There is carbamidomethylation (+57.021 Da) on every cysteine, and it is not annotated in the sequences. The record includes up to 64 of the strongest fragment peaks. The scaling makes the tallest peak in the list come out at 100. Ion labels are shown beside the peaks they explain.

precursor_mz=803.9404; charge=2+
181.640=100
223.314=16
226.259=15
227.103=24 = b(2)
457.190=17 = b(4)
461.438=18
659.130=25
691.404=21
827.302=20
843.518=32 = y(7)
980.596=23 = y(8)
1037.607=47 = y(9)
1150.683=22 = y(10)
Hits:
1) PETELGHIDITLLR, probability 0.90
Chemical formula: C71H119N19O23
Matched intensity: 43%
Bond coverage: 5 of 13
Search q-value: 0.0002
Source protein: Carboxypeptidase S (CPS1, P27614)
Position in protein: 457-470
Stretches of unproven order: P1-E2, T3-E4, I8-R14

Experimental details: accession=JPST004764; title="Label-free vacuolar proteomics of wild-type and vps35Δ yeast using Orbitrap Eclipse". Organism of origin: Saccharomyces cerevisiae. Vacuole isolation from stationary-phase cells; digestion with the Preomics iST kit; label-free DDA on an Orbitrap Eclipse with FAIMS (-45/-65 V); Proteome Discoverer search against UniProt yeast, 1% FDR. Conditions of this sample: strain: BY4741; material: isolated vacuoles; genotype: vps35 deletion; time: stationary phase. The digestion used trypsin. Acquired on Orbitrap Eclipse with HCD.